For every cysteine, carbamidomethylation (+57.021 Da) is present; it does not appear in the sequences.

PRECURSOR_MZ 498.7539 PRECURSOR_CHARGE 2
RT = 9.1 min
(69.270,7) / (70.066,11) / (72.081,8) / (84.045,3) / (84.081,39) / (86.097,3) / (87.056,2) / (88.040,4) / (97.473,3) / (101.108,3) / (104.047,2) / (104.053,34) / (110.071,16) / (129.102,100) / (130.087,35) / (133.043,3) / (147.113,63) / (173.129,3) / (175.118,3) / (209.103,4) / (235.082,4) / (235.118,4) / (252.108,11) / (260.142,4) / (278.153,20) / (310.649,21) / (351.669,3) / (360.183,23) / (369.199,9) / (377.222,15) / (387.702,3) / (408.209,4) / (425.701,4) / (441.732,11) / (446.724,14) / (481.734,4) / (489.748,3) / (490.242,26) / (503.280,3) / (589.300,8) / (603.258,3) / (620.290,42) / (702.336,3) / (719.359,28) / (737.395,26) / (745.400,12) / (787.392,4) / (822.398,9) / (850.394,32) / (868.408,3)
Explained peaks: 147.113 [y1]; 278.153 [y2]; 377.222 [y3]; 589.300 [y5]; 745.400 [y6]; 441.732 [y7++]; 252.108 [b2]; 408.209 [b3]; 620.290 [b5]; 310.649 [b5++]; 719.359 [b6]; 360.183 [b6++]; 850.394 [b7]; 425.701 [b7++]; 129.102 [y1-H2O]; 130.087 [y1-NH3]; 260.142 [y2-H2O]; 235.082 [b2-NH3]; 603.258 [b5-NH3]; 702.336 [b6-NH3]; 351.669 [b6-NH3++]; 87.056 [a1]; 822.398 [a7]; 489.748 [precursor-H2O++]; 490.242 [precursor-NH3++]; 70.066 [immonium P]; 72.081 [immonium V]; 84.081 [immonium K-NH3]; 88.040 [immonium D]; 101.108 [immonium K]; 104.053 [immonium M]; 110.071 [immonium H]
Candidate: NHRPDVMK
Probability correct: 0.99
Chemical formula: C41H69N15O12S | Calculated monoisotopic mass: 995.4971 Da

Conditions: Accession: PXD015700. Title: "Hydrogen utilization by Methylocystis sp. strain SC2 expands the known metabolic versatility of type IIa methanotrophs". The sample derives from Methylocystis hydrogenophila. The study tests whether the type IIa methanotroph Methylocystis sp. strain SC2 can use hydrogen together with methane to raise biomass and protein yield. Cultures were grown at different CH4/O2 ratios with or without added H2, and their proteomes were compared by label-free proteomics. Sample conditions: strain: SC2; material: cells. enzyme=trypsin. Instrument for these spectra: Q Exactive.